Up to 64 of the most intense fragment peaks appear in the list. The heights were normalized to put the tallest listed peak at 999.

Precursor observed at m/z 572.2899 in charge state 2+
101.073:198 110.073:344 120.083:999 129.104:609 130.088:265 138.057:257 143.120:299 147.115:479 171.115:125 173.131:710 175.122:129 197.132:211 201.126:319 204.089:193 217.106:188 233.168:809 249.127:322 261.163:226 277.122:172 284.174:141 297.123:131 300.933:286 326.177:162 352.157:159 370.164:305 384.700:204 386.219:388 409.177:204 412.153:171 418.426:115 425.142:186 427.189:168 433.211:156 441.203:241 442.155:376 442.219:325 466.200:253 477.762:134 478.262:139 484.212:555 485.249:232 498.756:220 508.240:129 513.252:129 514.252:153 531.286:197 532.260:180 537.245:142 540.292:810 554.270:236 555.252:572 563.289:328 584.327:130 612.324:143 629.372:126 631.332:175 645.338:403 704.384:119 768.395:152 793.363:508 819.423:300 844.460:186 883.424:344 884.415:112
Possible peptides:
- FLDHVM(ox)THK (confidence 0.99)
Elemental formula: C51H78N14O14S; Precursor mass error: +9.6 ppm; Share of listed intensity explained: 43%; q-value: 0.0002; From protein: Alpha-keto-acid decarboxylase (RAK27_02495, A0AAW9JPW6); Neutral mass: 1142.565 Da; Residues whose order the peaks leave open: M6-T7
Peaks accounted for: 110.073 (immonium H), 120.083 (immonium F), 129.104 (y1-H2O), 130.088 (y1-NH3), 147.115 (y1), 233.168 (a2), 261.163 (b2), 284.174 (y2), 384.700 (y6^2+), 433.211 (y7-H2O^2+), 442.219 (y7^2+), 498.756 (y8^2+), 513.252 (b4), 514.252 (y4-H2O), 532.260 (y4), 540.292 (precursor-CH4SO^2+), 563.289 (precursor-H2O^2+), 584.327 (a5), 612.324 (b5), 631.332 (y5), 768.395 (y6), 819.423 (y7-CH4SO), 883.424 (y7)

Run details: Experimental condition: material: bacterial cells; medium: meat simulation medium; time: exponential growth phase. The sample was digested using trypsin. The instrument in this experiment was Q Exactive HF-X; ions were fragmented by HCD.